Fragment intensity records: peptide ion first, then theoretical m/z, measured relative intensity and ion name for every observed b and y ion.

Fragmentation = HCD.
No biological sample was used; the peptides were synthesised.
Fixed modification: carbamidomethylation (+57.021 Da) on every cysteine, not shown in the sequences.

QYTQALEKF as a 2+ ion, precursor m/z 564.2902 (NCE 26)
(836.4512 1000) <y7+>
(607.3450 845) <y5+>
(294.1812 811) <y2+>
(536.3079 569) <y4+>
(423.2238 552) <y3+>
(166.0863 431) <y1+>
(735.4036 379) <y6+>
(292.1292 293) <b2+>
(418.7292 224) <y7++>
(393.1768 172) <b3+>
(999.5146 155) <y8+>
(481.7507 138) <b8++>
(834.3992 121) <b7+>
(705.3566 69) <b6+>
(368.2054 52) <y6++>
(592.2725 52) <b5+>
(521.2354 34) <b4+>

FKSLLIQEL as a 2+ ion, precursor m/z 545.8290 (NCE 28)
(702.4549 1000) <b6+>
(589.3708 725) <b5+>
(830.5134 700) <b7+>
(132.1019 663) <y1+>
(389.2031 525) <y3+>
(959.5560 462) <b8+>
(276.1707 312) <b2+>
(261.1445 300) <y2+>
(476.2867 200) <b4+>
(415.7604 188) <b7++>
(480.2816 175) <b8++>
(502.2871 162) <y4+>
(943.5823 100) <y8+>
(351.7311 88) <b6++>
(363.2027 75) <b3+>
(615.3712 75) <y5+>
(815.4873 25) <y7+>

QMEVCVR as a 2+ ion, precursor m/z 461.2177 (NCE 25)
(434.2180 1000) <y3+>
(662.3290 800) <y5+>
(533.2864 610) <y4+>
(175.1190 200) <y1+>
(274.1874 170) <y2+>
(793.3695 120) <y6+>
(260.1064 80) <b2+>
(267.1469 70) <y4++>
(331.6682 40) <y5++>
(389.1489 30) <b3+>
(397.1884 20) <y6++>

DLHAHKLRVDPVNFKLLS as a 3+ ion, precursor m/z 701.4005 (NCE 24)
(593.3280 1000) <b10++>
(821.9443 222) <b14++>
(885.9918 222) <b15++>
(917.5455 222) <y8+>

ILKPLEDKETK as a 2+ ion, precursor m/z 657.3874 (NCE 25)
(959.5044 1000) <y8+>
(544.3033 510) <y9++>
(227.1754 90) <b2+>
(248.1605 90) <y2+>
(1087.5994 90) <y9+>
(600.8453 70) <y10++>
(1066.6143 70) <b9+>
(355.2704 60) <b3+>
(480.2558 50) <y8++>
(505.2980 50) <y4+>
(809.4767 50) <b7+>
(147.1128 30) <y1+>
(620.3250 30) <y5+>
(377.2031 20) <y3+>
(749.3676 20) <y6+>
(862.4517 20) <y7+>
(1167.6620 20) <b10+>
(694.4498 10) <b6+>

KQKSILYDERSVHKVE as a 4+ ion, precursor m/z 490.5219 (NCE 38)
(369.2011 1000) <b9+++>
(148.0604 594) <y1+>
(247.1288 459) <y2+>
(375.2238 459) <y3+>
(492.2671 459) <y8++>
(631.3122 432) <y10++>
(549.7805 351) <y9++>
(257.1608 243) <b2+>
(585.3719 189) <b5+>
(687.8542 162) <y11++>
(385.2558 135) <b3+>
(512.2827 135) <y4+>
(483.2683 108) <b12+++>
(427.7458 81) <y7++>
(293.1896 54) <b5++>
(326.1869 54) <b8+++>
(1098.5538 54) <y9+>
(193.1315 27) <b3++>
(421.2106 27) <y10+++>
(698.4559 27) <b6+>
(787.9123 27) <y13++>
(983.5269 27) <y8+>

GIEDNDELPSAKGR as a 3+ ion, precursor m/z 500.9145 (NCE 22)
(665.8153 1000) <y12++>
(601.2940 290) <y11++>
(171.1128 190) <b2+>
(543.7805 90) <y10++>
(308.1823 70) <y6++>
(615.3573 70) <y6+>
(486.7591 50) <y9++>
(364.7243 40) <y7++>
(429.2456 30) <y8++>
(300.1554 20) <b3+>

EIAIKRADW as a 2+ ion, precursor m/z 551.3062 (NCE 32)
(859.4785 1000) <y7+>
(675.3573 610) <y5+>
(430.2429 470) <y7++>
(788.4413 340) <y6+>
(449.2613 270) <b8++>
(205.0972 250) <y1+>
(243.1339 220) <b2+>
(547.2623 180) <y4+>
(314.1711 170) <b3+>
(486.7849 170) <y8++>
(394.7243 90) <y6++>
(897.5153 90) <b8+>
(320.1241 40) <y2+>
(338.1823 40) <y5++>

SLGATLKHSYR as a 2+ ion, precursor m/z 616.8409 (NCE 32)
(516.7829 1000) <y9++>
(562.2732 820) <y4+>
(690.3682 530) <y5+>
(1032.5585 520) <y9+>
(258.1448 470) <b3+>
(904.4999 460) <y7+>
(803.4523 310) <y6+>
(201.1234 270) <b2+>
(175.1190 250) <y1+>
(425.2143 250) <y3+>
(452.7536 220) <y7++>
(573.3250 220) <y10++>
(488.2722 140) <y8++>
(975.5370 110) <y8+>
(329.1819 100) <b4+>
(430.2296 100) <b5+>
(402.2298 60) <y6++>
(338.1823 50) <y2+>
(543.3137 40) <b6+>